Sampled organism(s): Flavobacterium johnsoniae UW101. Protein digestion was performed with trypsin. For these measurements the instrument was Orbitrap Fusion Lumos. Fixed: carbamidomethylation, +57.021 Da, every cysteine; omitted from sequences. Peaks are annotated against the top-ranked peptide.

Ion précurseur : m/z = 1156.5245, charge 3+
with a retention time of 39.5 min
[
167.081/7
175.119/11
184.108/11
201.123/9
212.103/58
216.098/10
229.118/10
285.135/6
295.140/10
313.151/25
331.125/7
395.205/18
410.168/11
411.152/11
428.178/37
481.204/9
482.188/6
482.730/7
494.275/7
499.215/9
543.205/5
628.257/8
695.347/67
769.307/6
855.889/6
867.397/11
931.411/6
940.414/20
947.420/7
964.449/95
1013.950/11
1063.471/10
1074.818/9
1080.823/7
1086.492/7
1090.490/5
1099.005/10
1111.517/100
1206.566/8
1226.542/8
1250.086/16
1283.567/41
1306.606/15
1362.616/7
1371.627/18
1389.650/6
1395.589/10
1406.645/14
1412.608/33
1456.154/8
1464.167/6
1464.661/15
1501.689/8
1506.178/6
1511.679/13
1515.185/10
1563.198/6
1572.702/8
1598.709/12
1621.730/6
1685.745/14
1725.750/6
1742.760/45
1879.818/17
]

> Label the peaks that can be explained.
y1+ (175.12) | PN-CO internal (184.11) | a2+ (201.12) | PN internal (212.10) | NT internal (216.10) | b2+ (229.12) | FH internal (285.14) | PNT-H2O internal (295.14) | PNT internal (313.15) | NTD internal (331.13) | y3+ (395.21) | DPNT internal (428.18) | y9++ (482.73) | y4+ (494.28) | PNTDA internal (499.22) | PNTDAE internal (628.26) | y6+ (695.35) | y8+ (867.40) | y18-H2O++ (931.41) | y18++ (940.41) | y9-NH3+ (947.42) | y9+ (964.45) | y19++ (1013.95) | y21-NH3++ (1090.49) | y21++ (1099.01) | y10+ (1111.52) | y11+ (1226.54) | y12+ (1283.57) | y25++ (1306.61) | y26-NH3++ (1362.62) | y13-NH3+ (1395.59) | y27++ (1406.65) | y13+ (1412.61) | y28++ (1464.17) | y28++ 13C (1464.66) | y29-NH3++ (1506.18) | y14+ (1511.68) | y30-NH3++ (1563.20) | y15+ (1598.71) | y16+ (1685.75) | y17-NH3+ (1725.75) | y17+ (1742.76) | y18+ (1879.82)

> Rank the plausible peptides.
* IDPNTDAENSTLAVFHGSSVEGDFPGDNSVGYR [99%]

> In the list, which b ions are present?
b2.

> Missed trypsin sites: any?
No.